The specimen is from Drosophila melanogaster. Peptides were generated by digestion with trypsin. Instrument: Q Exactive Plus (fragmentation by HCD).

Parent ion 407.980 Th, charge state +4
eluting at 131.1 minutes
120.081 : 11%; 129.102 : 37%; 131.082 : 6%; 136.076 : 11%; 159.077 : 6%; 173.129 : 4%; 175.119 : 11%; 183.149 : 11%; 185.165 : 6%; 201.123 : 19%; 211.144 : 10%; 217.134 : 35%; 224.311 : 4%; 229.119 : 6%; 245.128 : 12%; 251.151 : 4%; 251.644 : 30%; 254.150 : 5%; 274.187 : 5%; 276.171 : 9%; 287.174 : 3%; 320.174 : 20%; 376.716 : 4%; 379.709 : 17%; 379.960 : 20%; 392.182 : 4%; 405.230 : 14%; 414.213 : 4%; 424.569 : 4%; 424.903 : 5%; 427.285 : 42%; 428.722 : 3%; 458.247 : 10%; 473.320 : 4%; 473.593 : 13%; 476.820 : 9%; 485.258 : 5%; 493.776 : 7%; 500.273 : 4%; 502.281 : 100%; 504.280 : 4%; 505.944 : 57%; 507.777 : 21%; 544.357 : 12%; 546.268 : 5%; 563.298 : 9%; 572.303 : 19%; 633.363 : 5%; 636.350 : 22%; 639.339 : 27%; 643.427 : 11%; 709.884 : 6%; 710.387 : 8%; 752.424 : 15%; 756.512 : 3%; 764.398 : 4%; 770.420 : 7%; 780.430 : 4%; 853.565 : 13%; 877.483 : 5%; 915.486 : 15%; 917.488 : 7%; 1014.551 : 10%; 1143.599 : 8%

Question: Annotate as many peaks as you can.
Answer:
m/z 175.119: y1 +R
m/z 274.187: y2 +V
m/z 405.230: y3 +M
m/z 502.281: y4 +P
m/z 251.644: y4^2+
m/z 639.339: y5 +H
m/z 320.174: y5^2+
m/z 752.424: y6 +L
m/z 376.716: y6^2+
m/z 915.486: y7 +Y
m/z 458.247: y7^2+
m/z 1014.551: y8 +V
m/z 507.777: y8^2+
m/z 1143.599: y9 +E
m/z 572.303: y9^2+
m/z 636.350: y10^2+ +K
m/z 424.569: y10^3+
m/z 709.884: y11^2+ +F
m/z 473.593: y11^3+
m/z 505.944: y12^3+ +P
m/z 379.709: y12^4+
m/z 211.144: b2 +LP
m/z 877.483: b7
m/z 485.258: y4-NH3
m/z 563.298: y9-H2O^2+
m/z 183.149: a2
m/z 201.123: internal EV-CO
m/z 217.134: internal PF-CO
m/z 229.119: internal EV
m/z 245.128: internal PF
m/z 251.151: internal LH
m/z 276.171: internal FK
m/z 392.182: internal EVY
m/z 414.213: internal YLH
m/z 504.280: internal FKEV
m/z 764.398: internal PFKEVY
m/z 120.081: immonium F
m/z 136.076: immonium Y
m/z 379.960: y12^4+ isotope
m/z 424.903: y10^3+ isotope
m/z 710.387: y11^2+ isotope

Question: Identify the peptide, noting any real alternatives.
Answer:
1) LPFKEVYLHPMVR	near certain, 99%
Likely interfering peptide: ASIVPLVAGLRK (3+, m/z 408.60): b2 159.077, y4 473.320, y5 544.357, y6 643.427, y7 756.512, y8 853.565